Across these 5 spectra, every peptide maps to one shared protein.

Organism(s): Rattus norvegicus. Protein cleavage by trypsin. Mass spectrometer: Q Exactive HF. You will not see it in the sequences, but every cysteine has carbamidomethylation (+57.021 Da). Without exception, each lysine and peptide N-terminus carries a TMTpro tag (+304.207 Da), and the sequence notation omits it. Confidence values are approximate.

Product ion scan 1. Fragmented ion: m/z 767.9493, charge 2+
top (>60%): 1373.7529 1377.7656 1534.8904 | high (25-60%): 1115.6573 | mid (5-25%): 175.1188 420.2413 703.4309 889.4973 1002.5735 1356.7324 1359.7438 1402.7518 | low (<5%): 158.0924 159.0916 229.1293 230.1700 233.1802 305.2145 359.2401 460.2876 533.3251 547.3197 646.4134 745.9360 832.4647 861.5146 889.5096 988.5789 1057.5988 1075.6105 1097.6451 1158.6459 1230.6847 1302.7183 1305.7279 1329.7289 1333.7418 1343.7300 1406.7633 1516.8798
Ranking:
  DLLGWVSTLAR: confident, 99%
Marked peaks: parent at 1534.8904, y10 at 1115.6573, y8 at 889.4973, b1 at 420.2413, b4 at 703.4309, y1 at 175.1188, y9 at 1002.5735, b6 at 988.5789, b3 at 646.4134, Imm-W at 159.0916, b2 at 533.3251, a5 at 861.5146, y7 at 832.4647, y5 at 547.3197, b8-H2O at 1158.6459, b5 at 889.5096, y2-NH3 at 229.1293, b7 at 1075.6105, y1-NH3 at 158.0924, tag ion at 305.2145, y4 at 460.2876, y10-H2O at 1097.6451, y3 at 359.2401, b7-H2O at 1057.5988

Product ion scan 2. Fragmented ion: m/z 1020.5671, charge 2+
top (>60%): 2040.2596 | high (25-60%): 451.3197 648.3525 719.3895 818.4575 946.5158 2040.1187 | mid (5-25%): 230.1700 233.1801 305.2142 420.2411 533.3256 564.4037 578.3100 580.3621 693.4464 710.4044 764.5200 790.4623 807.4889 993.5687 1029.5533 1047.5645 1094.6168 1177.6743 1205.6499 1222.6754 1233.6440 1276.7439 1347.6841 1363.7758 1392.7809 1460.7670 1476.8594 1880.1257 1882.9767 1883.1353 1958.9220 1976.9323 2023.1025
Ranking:
  DIDAVQTWNLEK: confident, 99%
Marked peaks: parent at 2040.1187, y1 at 451.3197, b3 at 648.3525, b5 at 818.4575, b4 at 719.3895, b6 at 946.5158, b1 at 420.2411, y4 at 807.4889, y6 at 1094.6168, y2 at 580.3621, y5 at 993.5687, b7 at 1047.5645, y7 at 1222.6754, y3 at 693.4464, tag ion at 305.2142, y7-NH3 at 1205.6499, b7-H2O at 1029.5533, b9 at 1347.6841, y9 at 1392.7809, y4-NH3 at 790.4623, b8 at 1233.6440, b10 at 1460.7670, b2 at 533.3256

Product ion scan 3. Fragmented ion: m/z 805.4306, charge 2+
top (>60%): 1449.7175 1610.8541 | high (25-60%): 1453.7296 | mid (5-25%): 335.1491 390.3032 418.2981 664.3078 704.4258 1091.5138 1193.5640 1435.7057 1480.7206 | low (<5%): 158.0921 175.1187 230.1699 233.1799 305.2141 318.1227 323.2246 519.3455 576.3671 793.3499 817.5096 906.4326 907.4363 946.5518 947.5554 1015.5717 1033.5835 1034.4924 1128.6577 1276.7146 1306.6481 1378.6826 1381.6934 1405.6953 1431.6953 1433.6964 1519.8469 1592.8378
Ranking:
  ITGQLESLECR: confident, 99%
Marked peaks: y2 at 335.1491, b1 at 418.2981, y5 at 664.3078, b4 at 704.4258, y9 at 1091.5138, a1 at 390.3032, tag ion at 305.2141, y1 at 175.1187, b7 at 1033.5835, b5 at 817.5096, y2-NH3 at 318.1227, b2 at 519.3455, b6 13C at 947.5554, b6 at 946.5518, b7-H2O at 1015.5717, y6 at 793.3499, b3 at 576.3671, y1-NH3 at 158.0921, b8-H2O at 1128.6577, y8 at 1034.4924, y7 at 906.4326

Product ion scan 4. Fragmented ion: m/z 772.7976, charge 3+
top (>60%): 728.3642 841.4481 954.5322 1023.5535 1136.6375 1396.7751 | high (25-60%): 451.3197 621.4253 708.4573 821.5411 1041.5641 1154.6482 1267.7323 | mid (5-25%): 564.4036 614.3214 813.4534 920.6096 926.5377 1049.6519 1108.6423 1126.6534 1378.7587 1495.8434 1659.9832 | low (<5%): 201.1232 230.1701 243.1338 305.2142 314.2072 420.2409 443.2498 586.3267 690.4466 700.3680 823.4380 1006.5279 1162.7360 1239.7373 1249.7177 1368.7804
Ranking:
  DGHNLISLLEVLSGIK: confident, 99%
Marked peaks: b7-H2O at 1023.5535, b5 at 841.4481, b4 at 728.3642, b8-H2O at 1136.6375, b10 at 1396.7751, b6 at 954.5322, y4 at 708.4573, b7 at 1041.5641, y3 at 621.4253, y1 at 451.3197, y5 at 821.5411, b9 at 1267.7323, b8 at 1154.6482, a5 at 813.4534, b3 at 614.3214, y2 at 564.4036, a6 at 926.5377, y6 at 920.6096, b11 at 1495.8434, y7 at 1049.6519, a8 at 1126.6534, b10-H2O at 1378.7587, a9 at 1239.7373, a3 at 586.3267, y8 at 1162.7360, a10 at 1368.7804, internal-LE at 243.1338, internal-IS at 201.1232, b1 at 420.2409, internal-LIS at 314.2072, a4 at 700.3680, b5-H2O at 823.4380, y4-H2O at 690.4466, b9-H2O at 1249.7177, tag ion at 305.2142, internal-SLLE at 443.2498

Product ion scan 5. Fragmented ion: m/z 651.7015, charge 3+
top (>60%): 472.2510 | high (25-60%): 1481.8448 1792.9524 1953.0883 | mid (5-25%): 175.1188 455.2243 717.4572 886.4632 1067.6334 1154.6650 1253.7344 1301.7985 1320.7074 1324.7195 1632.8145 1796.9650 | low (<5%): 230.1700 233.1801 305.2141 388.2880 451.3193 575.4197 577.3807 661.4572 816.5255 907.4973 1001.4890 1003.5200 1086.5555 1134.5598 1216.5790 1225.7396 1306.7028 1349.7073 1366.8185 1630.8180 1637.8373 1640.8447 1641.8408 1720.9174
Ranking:
  KSQDSVLDPAER: confident, 99%
Marked peaks: y4 at 472.2510, b8 at 1481.8448, parent at 1953.0883, y8 at 886.4632, y1 at 175.1188, b4 at 1067.6334, b6 at 1253.7344, y4-NH3 at 455.2243, b5 at 1154.6650, y11 at 1216.5790, b7 at 1366.8185, tag ion at 305.2141, a6 at 1225.7396, y9 at 1001.4890

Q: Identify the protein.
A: Microtubule-actin cross-linking factor 1 (Macf1, D3ZHV2).